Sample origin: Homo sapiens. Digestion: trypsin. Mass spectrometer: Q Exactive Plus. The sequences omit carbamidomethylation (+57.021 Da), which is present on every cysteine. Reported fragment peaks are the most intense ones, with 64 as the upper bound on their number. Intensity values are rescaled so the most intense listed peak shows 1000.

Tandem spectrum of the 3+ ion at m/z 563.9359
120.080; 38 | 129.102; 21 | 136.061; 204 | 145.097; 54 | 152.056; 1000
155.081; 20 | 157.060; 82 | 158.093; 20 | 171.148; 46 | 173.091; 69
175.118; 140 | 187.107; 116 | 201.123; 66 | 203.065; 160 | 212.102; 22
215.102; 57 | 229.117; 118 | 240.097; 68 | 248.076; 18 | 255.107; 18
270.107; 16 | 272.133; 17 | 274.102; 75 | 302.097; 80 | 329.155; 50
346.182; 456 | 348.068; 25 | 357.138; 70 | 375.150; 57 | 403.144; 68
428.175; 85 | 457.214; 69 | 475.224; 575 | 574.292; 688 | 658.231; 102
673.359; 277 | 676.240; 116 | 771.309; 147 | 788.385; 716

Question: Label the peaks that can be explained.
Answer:
y(1) +R: 175.118
y(3) +GN: 346.182
y(4) +E: 475.224
y(5) +V: 574.292
y(6) +V: 673.359
y(7) +D: 788.385
b(2) +SD: 203.065
b(3) +A: 274.102
b(4) +T: 375.150
b(7) +ADD: 676.240
y(1)-NH3: 158.093
y(2)-NH3: 272.133
y(3)-NH3: 329.155
y(4)-H2O: 457.214
b(4)-H2O: 357.138
b(5)-H2O: 428.175
b(7)-H2O: 658.231
b(8)-H2O: 771.309
internal AT-CO: 145.097
internal AT-H2O: 155.081
internal AT: 173.091
internal DV-CO: 187.107
internal DL-CO: 201.123
internal DV: 215.102
internal DL: 229.117
internal ADD: 302.097
internal TADD: 403.144

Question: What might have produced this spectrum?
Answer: {"SDATADDLIDVVEGNR": 0.99}

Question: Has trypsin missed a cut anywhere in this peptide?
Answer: Missed cleavages: none.

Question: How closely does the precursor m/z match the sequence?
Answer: The theoretical value, m/z 563.9357, yields a relative error of +0.3 ppm.

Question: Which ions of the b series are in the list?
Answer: b2, b3, b4 and b7.

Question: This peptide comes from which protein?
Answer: Developmentally-regulated GTP-binding protein 1 (DRG1, Q9Y295), residues 223 to 238.